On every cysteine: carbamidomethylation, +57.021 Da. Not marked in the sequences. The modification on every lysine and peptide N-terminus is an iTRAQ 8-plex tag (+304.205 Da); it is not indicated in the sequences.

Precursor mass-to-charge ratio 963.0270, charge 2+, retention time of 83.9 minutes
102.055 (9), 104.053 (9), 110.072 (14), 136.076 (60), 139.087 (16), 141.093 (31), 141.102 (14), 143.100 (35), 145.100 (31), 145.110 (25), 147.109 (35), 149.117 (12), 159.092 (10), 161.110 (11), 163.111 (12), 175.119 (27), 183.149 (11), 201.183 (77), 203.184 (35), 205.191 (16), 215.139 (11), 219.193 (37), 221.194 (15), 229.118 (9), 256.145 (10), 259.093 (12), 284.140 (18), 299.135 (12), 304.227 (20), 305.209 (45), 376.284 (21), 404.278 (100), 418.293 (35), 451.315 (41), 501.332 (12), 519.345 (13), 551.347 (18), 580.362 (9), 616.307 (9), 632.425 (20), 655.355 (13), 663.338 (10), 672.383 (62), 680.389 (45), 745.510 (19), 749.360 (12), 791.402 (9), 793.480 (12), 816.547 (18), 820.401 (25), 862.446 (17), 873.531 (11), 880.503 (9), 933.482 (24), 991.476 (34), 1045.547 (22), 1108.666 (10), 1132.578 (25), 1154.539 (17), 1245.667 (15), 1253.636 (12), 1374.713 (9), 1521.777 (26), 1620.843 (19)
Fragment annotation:
immonium E 102.055
immonium W 159.092
y1 175.119
a1 376.284
b1 404.278
b2 551.347
y5-NH3 655.355
y5 672.383
b3 680.389
b4 793.480
b5 880.503
y8 1045.547
y9 1132.578
y10 1245.667
y11 1374.713
y12 1521.777
Interpretation: VFEISPFEPWITR
Confidence: confident, 99%
Elemental formula: C86[13C]7H137N20[15N]O23 | Calculated mass: 1924.0401 Da | Precursor error: -0.4 ppm | Cleavages seen: 7 of 12 | Protein: NADH dehydrogenase [ubiquinone] 1 alpha subcomplex subunit 9, mitochondrial (NDUFA9, Q16795) | Position in protein: 304-316 | Observed mass: 1924.039 Da | Stretches of unproven order: P6-E8, P9-T12
Probably co-isolated: LTLLAPLNSVFK, charge 2, m/z 962.60; its peaks: y1 451.315, b2 519.345, b3 632.425, b4 745.510, b5 816.547, y7 1108.666

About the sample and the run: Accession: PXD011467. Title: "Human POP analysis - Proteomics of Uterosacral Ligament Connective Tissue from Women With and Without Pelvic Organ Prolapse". The biological source of the sample is Homo sapiens. Conditions of this sample: material: uterosacral ligament connective tissue. enzyme=trypsin. Spectra from Q Exactive.